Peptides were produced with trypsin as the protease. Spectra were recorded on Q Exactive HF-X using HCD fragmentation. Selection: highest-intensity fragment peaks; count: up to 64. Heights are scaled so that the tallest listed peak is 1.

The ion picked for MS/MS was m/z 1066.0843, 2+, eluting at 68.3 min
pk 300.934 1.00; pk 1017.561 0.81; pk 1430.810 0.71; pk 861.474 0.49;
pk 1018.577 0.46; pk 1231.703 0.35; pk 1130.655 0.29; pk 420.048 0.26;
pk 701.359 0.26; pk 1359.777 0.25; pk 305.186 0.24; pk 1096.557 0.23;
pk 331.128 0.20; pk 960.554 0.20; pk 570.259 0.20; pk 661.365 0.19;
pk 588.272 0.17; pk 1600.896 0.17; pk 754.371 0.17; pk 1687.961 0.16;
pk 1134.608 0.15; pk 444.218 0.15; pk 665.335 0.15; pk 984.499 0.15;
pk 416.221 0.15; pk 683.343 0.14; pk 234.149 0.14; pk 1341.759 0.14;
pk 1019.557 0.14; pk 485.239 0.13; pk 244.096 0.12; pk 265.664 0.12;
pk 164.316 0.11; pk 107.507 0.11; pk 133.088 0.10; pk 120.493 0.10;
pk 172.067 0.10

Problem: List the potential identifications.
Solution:
* AGDSLSGIAQTIGVSINELASK (prob. 99%)

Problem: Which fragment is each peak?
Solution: 234.149 y2, 244.096 b3, 305.186 y3, 331.128 b4, 416.221 a5, 444.218 b5, 570.259 b7-H2O, 588.272 b7, 661.365 y6, 683.343 b8-H2O, 701.359 b8, 754.371 b9-H2O, 861.474 y8, 960.554 y9, 1017.561 y10, 1096.557 b12-H2O, 1130.655 y11, 1231.703 y12, 1341.759 y13-H2O, 1359.777 y13, 1430.810 y14, 1600.896 y16, 1687.961 y17